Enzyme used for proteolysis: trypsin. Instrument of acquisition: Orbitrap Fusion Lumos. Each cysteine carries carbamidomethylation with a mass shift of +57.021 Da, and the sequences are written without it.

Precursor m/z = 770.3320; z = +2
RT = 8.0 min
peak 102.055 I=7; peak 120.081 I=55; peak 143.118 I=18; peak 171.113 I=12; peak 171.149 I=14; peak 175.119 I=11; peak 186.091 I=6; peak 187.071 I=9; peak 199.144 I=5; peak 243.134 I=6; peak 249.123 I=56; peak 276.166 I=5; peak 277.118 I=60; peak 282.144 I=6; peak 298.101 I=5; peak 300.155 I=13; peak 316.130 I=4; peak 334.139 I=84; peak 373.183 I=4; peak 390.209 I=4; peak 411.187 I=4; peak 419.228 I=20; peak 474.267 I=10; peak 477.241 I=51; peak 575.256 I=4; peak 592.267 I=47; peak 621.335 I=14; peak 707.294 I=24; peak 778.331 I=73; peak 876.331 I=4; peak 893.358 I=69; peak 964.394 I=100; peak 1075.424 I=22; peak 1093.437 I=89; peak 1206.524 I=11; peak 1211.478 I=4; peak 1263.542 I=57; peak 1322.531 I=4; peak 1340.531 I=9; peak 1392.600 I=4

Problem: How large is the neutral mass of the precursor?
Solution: The calculation (m/z − 1.00728) × 2 returns 1538.649 Da.

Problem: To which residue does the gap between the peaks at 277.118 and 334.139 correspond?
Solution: For a gap of 57.021, the match is glycine (G), with residue mass 57.021.

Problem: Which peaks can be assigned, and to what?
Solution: 102.06 Imm-E, 120.08 Imm-F, 143.12 internal-GL-CO, 171.11 internal-GL, 175.12 y1, 187.07 internal-EG, 243.13 internal-LE, 249.12 a2, 276.17 y2, 277.12 b2, 282.14 internal-EGL-H2O, 300.16 internal-EGL, 316.13 b3-H2O, 334.14 b3, 373.18 y3-NH3, 390.21 y3, 477.24 y4, 592.27 y5, 707.29 y6, 778.33 y7, 876.33 y8-NH3, 893.36 y8, 964.39 y9, 1075.42 y10-H2O, 1093.44 y10, 1206.52 y11, 1263.54 y12

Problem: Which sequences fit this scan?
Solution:
  FEGLEADADDSNTR: firm

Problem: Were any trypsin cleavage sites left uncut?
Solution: Zero missed sites.

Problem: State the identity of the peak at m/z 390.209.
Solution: Ion: y3. m/z: 390.209. Corresponds to the last 3 residues (NTR), charge 1+.

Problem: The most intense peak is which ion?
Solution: Ion y9 is the peak at m/z 964.394: the last 9 residues (ADADDSNTR), charge 1+.

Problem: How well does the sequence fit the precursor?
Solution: +0.6 ppm, based on a calculated m/z of 770.3315.